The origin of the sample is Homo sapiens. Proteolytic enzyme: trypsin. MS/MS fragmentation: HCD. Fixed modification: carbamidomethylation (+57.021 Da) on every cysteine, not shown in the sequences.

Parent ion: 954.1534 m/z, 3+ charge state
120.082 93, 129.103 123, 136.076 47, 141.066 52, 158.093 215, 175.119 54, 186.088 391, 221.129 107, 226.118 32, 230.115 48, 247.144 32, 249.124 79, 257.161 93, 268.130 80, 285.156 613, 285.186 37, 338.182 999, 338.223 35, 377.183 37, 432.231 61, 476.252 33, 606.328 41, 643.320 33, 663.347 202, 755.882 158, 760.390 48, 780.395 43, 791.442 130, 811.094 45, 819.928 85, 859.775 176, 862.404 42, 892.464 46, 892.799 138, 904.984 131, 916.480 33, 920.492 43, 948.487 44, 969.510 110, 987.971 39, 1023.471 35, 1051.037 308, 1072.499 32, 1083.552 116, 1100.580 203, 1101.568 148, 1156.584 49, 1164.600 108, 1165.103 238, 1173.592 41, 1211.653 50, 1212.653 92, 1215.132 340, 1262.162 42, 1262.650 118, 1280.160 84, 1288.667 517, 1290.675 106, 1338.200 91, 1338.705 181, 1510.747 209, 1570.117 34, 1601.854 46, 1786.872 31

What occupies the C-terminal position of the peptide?
R = arginine.

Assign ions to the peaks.
* 175.119 = y1+
* 338.182 = y2+
* 663.347 = y5+
* 791.442 = y6+
* 920.492 = y7+
* 1083.552 = y8+
* 1211.653 = y9+
* 606.328 = y9++
* 1510.747 = y12+
* 755.882 = y12++
* 819.928 = y13++
* 904.984 = y15++
* 969.510 = y16++
* 1051.037 = y17++
* 1100.580 = y18++
* 1164.600 = y19++
* 1215.132 = y20++
* 1288.667 = y21++
* 1338.200 = y22++
* 892.464 = y22+++
* 186.088 = b2+
* 285.156 = b3+
* 432.231 = b4+
* 760.390 = b7+
* 1262.162 = b22++
* 1280.160 = y21-NH3++
* 268.130 = b3-NH3+
* 643.320 = b6-H2O+
* 158.093 = a2+
* 257.161 = a3+
* 948.487 = precursor-NH3+++
* 221.129 = internal FT-CO
* 230.115 = internal TQ
* 247.144 = internal VF
* 249.124 = internal FT
* 377.183 = internal FTQ
* 476.252 = internal VFTQ
* 120.082 = immonium F
* 136.076 = immonium Y
* 892.799 = y22+++ isotope
* 1165.103 = y19++ isotope
* 1338.705 = y22++ isotope

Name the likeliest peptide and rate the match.
NAVFTQVYEGLKPSDKYEKPLDYR (prob. 0.99)